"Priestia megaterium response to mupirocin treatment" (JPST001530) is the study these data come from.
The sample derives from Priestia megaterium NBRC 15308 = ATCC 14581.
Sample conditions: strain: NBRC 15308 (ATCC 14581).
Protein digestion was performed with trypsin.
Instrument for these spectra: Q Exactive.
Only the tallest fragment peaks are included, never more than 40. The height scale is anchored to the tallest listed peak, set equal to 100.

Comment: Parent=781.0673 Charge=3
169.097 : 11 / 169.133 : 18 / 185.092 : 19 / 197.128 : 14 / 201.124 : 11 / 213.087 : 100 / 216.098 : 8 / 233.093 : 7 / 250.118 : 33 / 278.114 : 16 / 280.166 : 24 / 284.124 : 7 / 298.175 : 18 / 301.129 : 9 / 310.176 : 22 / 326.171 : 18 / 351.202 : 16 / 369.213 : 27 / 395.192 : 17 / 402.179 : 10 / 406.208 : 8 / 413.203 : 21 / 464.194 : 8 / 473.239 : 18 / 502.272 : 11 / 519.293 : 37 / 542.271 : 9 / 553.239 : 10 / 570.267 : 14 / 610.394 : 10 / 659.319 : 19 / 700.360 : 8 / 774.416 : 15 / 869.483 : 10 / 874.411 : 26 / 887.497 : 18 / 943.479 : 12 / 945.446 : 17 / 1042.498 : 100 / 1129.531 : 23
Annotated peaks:
- int(AP), 169.097
- int(PV-CO), 169.133
- int(SP), 185.092
- int(PV), 197.128
- int(VT), 201.124
- int(PD), 213.087
- int(TN), 216.098
- a2, 250.118
- b2, 278.114
- int(PVT-H2O), 280.166
- int(APD), 284.124
- int(PVT), 298.175
- int(NW), 301.129
- y2, 310.176
- int(PDL), 326.171
- int(PVTA), 369.213
- int(TNW), 402.179
- b3, 406.208
- int(PDLS), 413.203
- int(NWY), 464.194
- y3, 473.239
- b4, 519.293
- int(PATNW), 570.267
- y4, 659.319
- b8-H2O, 869.483
- y6, 874.411
- b8, 887.497
- y7, 945.446
- y8, 1042.498
- y9, 1129.531
Candidates: {"NYKIPVTAPDLSPATNWYYK": "confident"}
Mods: none; Monoisotopic mass: 2340.1790 Da; Precursor error: +0.4 ppm; Cleavages seen: 11 of 19; Protein match: Ribonucleoside-diphosphate reductase (BG04_1875, A0A0B6AI11); Organism: Priestia megaterium; Precursor neutral mass: 2340.180 Da